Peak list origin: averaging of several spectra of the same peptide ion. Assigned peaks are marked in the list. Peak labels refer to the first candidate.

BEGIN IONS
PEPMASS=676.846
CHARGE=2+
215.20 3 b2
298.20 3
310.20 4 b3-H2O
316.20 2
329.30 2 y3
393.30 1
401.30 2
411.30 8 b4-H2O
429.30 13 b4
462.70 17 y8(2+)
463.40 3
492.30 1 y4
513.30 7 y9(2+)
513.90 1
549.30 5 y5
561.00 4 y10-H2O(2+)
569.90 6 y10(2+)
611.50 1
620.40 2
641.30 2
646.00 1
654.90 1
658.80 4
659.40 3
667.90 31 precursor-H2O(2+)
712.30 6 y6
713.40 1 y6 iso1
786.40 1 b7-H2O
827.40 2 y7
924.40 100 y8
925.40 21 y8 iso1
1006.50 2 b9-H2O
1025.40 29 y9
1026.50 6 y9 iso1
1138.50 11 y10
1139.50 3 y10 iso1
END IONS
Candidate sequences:
- LTITPDYGYGPR, probability 99%
Formula: C62H93N15O19; Monoisotopic mass: 1351.6772 Da; Explained intensity: 92%; Species: Schizosaccharomyces pombe; Residues whose order the peaks leave open: L1-T2, G10-R12

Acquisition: In terms of species, the sample is from Schizosaccharomyces pombe. The technique used to fragment the peptides was CID. MS2 resolution: low (0.5 m/z tolerance).